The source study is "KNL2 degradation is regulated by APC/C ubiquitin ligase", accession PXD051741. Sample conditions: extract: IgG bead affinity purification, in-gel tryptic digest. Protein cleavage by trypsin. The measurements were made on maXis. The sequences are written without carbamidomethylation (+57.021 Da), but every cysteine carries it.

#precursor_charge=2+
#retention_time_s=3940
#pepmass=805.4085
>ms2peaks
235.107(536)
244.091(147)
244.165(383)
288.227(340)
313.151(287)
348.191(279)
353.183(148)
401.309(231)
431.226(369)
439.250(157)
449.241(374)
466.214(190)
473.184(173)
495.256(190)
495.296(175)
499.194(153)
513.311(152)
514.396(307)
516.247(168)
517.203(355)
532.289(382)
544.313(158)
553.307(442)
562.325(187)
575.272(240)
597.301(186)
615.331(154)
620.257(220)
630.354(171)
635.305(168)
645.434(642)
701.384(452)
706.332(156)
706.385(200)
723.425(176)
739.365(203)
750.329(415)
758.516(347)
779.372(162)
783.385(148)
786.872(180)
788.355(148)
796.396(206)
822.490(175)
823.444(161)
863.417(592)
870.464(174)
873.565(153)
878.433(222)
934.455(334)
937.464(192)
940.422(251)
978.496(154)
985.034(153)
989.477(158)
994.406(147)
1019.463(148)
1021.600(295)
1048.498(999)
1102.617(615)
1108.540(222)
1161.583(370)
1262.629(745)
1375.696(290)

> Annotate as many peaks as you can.
244.165	y2
635.305	y5
750.329	y6
863.417	y7
934.455	y8
1048.498	y9
1161.583	y10
1262.629	y11
235.107	b2
348.191	b3
449.241	b4
562.325	b5
431.226	b4-H2O
544.313	b5-H2O

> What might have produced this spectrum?
#1 SFLTLNALN[+0.9840]EFDPK (0.99)

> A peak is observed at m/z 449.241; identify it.
m/z 449.241 is labelled b4, which refers to the first 4 residues (SFLT), charge 1+.